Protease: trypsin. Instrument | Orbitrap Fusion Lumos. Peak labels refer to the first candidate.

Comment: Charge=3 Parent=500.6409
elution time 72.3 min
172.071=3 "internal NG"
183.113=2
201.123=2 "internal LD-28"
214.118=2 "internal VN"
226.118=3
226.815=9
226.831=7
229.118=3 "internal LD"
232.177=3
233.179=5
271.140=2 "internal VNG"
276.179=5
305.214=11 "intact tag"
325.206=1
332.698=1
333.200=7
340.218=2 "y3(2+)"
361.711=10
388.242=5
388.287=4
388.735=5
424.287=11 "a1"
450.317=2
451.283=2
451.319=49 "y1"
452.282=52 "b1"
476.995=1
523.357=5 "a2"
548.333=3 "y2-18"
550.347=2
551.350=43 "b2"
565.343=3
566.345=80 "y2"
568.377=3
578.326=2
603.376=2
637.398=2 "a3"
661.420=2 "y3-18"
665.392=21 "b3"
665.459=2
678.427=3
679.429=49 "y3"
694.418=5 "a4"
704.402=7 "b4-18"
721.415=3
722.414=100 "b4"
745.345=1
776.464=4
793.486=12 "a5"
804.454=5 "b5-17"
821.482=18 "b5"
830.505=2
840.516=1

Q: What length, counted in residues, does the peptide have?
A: 8 residues in total.

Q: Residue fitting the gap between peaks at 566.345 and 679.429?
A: Spacing 113.084 -> leucine or isoleucine (L/I), residue mass 113.084.

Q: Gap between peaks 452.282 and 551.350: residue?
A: The match is valine (V): gap 99.068, residue mass 99.068.

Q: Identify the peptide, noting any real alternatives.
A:
* [+304.2071]-FVNGVLDK[+304.2071]	99%